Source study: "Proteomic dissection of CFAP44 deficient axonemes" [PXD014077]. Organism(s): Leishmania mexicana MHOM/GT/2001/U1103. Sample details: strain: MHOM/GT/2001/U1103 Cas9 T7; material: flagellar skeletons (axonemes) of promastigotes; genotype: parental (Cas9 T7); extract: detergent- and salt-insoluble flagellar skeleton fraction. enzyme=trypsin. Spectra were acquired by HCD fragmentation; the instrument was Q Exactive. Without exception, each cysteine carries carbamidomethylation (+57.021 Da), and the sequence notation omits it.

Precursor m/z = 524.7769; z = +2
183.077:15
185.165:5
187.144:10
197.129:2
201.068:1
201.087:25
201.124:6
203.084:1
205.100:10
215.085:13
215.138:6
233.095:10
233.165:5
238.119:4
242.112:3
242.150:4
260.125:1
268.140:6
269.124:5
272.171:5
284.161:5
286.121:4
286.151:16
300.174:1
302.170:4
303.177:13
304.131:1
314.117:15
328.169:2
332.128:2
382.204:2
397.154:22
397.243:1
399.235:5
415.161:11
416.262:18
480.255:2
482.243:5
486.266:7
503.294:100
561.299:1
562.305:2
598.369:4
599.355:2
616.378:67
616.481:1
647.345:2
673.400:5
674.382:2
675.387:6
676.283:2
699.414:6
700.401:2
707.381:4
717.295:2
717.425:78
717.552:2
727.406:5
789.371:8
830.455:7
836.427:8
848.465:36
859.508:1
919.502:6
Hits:
  EAMTLSLQR [99%]
Mods: none | Chemical formula: C43H77N13O15S | Calculated monoisotopic mass: 1047.5383 Da | Error: +0.9 ppm | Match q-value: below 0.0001 | Neutral mass: 1047.539 Da | Order not shown by the fragments: Q8-R9
Fragment assignments: 183.077 = b2-H2O | 187.144 = TL-CO internal | 197.129 = TL-H2O internal | 201.087 = b2 | 201.124 = LS internal | 203.084 = AM internal | 205.100 = MT-CO internal | 215.085 = MT-H2O internal | 215.138 = TL internal | 233.095 = MT internal | 242.150 = LQ internal | 284.161 = TLS-H2O internal | 286.151 = y2-NH3 | 302.170 = TLS internal | 303.177 = y2 | 304.131 = a3 | 314.117 = b3-H2O | 332.128 = b3 | 399.235 = y3-NH3 | 415.161 = b4-H2O | 416.262 = y3 | 486.266 = y4-NH3 | 503.294 = y4 | 598.369 = y5-H2O | 599.355 = y5-NH3 | 616.378 = y5 | 699.414 = y6-H2O | 700.401 = y6-NH3 | 717.425 = y6 | 830.455 = y7-H2O | 848.465 = y7 | 919.502 = y8